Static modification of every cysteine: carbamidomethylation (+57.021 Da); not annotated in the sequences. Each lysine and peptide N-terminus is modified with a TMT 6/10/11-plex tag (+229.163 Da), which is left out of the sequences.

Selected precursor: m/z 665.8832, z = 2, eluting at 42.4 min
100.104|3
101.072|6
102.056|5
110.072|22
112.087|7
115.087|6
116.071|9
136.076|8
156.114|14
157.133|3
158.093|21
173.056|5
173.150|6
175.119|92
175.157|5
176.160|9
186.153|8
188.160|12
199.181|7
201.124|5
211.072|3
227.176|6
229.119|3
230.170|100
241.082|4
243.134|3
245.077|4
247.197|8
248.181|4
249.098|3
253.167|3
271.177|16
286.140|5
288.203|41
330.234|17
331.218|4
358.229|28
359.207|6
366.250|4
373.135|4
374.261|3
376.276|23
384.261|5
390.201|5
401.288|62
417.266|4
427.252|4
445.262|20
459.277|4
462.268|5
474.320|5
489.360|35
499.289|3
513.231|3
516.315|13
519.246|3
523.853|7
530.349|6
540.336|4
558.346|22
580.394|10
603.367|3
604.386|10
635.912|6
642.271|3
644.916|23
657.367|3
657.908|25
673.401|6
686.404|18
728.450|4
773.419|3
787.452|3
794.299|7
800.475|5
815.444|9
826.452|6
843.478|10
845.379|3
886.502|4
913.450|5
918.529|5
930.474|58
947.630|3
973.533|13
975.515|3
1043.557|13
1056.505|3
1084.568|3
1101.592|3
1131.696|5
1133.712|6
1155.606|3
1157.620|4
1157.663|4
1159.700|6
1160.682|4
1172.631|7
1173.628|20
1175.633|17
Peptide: QSLQEDLLR (confidence 99%)
Modified residues: only the fixed ones
Formula: C54[13C]4H100N15[15N]O19
Calculated monoisotopic mass: 1329.7455 Da
Precursor error: +4.8 ppm
Intensity explained: 58%
Cleavages seen: 8 of 8
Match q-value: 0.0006
Measured neutral mass: 1329.752 Da
Labelled peaks:
m/z 230.170: intact tag
m/z 175.119: y_1
m/z 401.288: y_3
m/z 930.474: b_6
m/z 288.203: y_2
m/z 358.229: b_1
m/z 558.346: b_3
m/z 158.093: y_1-NH3
m/z 445.262: b_2
m/z 686.404: b_4
m/z 330.234: a_1
m/z 271.177: y_2-NH3
m/z 973.533: y_8
m/z 516.315: y_4
m/z 1043.557: b_7
m/z 815.444: b_5
m/z 112.087: Imm-R-NH3
m/z 199.181: internal-LL-CO
m/z 227.176: internal-LL
m/z 101.072: Imm-Q
m/z 530.349: a_3
m/z 102.056: Imm-E
m/z 913.450: b_6-NH3
m/z 201.124: internal-SL
m/z 384.261: y_3-NH3
m/z 245.077: internal-ED
m/z 417.266: a_2
m/z 886.502: y_7
m/z 373.135: internal-QED
m/z 427.252: b_2-H2O
m/z 540.336: b_3-H2O
m/z 787.452: a_5
m/z 657.367: precursor-NH3^2
m/z 773.419: y_6
m/z 229.119: internal-DL
m/z 499.289: y_4-NH3

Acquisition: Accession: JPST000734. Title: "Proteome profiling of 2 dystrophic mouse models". This sample is of Mus musculus origin. The digesting enzyme was trypsin. Mass spectrometer Q Exactive, fragmentation HCD.